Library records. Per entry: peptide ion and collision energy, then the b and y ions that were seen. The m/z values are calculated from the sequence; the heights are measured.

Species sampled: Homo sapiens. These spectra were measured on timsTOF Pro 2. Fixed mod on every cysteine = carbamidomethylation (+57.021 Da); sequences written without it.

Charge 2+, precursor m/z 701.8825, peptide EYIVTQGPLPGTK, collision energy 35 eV
1256.652 / 26 b12;
1110.652 / 42 y11;
997.568 / 44 y10;
898.499 / 50 y9;
797.452 / 28 y8;
734.372 / 11 b6;
669.393 / 82 y7;
612.372 / 27 y6;
505.266 / 100 b4;
406.197 / 48 b3;
402.235 / 60 y4;
293.113 / 59 b2;
248.160 / 64 y2

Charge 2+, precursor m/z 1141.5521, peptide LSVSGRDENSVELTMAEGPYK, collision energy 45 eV
1487.734 / 72 b14;
1438.688 / 31 y13;
1273.602 / 100 b12;
1144.559 / 31 b11;
464.250 / 81 y4

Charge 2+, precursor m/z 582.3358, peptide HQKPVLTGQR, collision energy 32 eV
1026.605 / 11 y9;
898.547 / 51 y8;
770.452 / 100 y7;
673.399 / 23 y6;
574.331 / 26 y5;
461.247 / 22 y4;
266.125 / 85 b2

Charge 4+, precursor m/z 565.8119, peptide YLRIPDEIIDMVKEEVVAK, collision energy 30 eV
1000.546 / 22 b8;
901.535 / 23 y8;
887.462 / 52 b7;
802.467 / 25 y7;
758.420 / 43 b6;
674.372 / 27 y6;
630.847 / 22 y11^2;
574.305 / 29 y10^2;
557.319 / 11 b9^2;
546.340 / 27 b4;
545.329 / 24 y5;
516.792 / 100 y9^2;
433.256 / 44 b3;
416.287 / 32 y4;
317.218 / 47 y3

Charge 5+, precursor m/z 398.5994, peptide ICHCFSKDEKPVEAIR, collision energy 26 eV
812.499 / 35 y7;
684.404 / 100 y6;
636.351 / 44 y11^2;
587.351 / 25 y5;
488.283 / 46 y4;
471.274 / 23 y8^2;
359.240 / 76 y3;
288.203 / 61 y2

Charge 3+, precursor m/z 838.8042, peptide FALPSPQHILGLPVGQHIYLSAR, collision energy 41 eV
1655.927 / 76 b16;
1523.869 / 45 y14;
1410.785 / 52 y13;
1274.726 / 82 b12;
1240.680 / 92 y11;
1148.650 / 62 y21^2;
1143.627 / 35 y10;
1104.620 / 30 b10;
1092.108 / 56 y20^2;
1044.558 / 17 y9;
1043.581 / 45 y19^2;
1000.065 / 38 y18^2;
991.536 / 61 b9;
887.510 / 50 y16^2;
878.452 / 15 b8;
859.478 / 38 y7;
818.980 / 39 y15^2;
762.438 / 70 y14^2;
722.420 / 80 y6;
705.896 / 76 y13^2;
677.385 / 36 y12^2;
620.844 / 88 y11^2;
613.334 / 32 b6;
609.336 / 82 y5;
581.324 / 92 b11^2;
552.814 / 45 b10^2;
522.783 / 95 y9^2;
516.282 / 79 b5;
496.272 / 79 b9^2;
430.243 / 56 y7^2;
429.250 / 15 b4;
333.188 / 100 y3;
246.156 / 15 y2;
219.113 / 32 b2

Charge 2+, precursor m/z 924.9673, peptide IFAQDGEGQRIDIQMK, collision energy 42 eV
1571.781 / 56 b14;
1517.738 / 34 y13;
1443.723 / 49 b13;
1389.679 / 62 y12;
1330.639 / 90 b12;
1274.652 / 51 y11;
1088.588 / 66 y9;
946.427 / 14 b9;
818.368 / 36 b8;
747.407 / 45 y6;
634.323 / 36 y5;
575.282 / 70 b5;
519.296 / 37 y4;
406.212 / 16 y3;
278.153 / 100 y2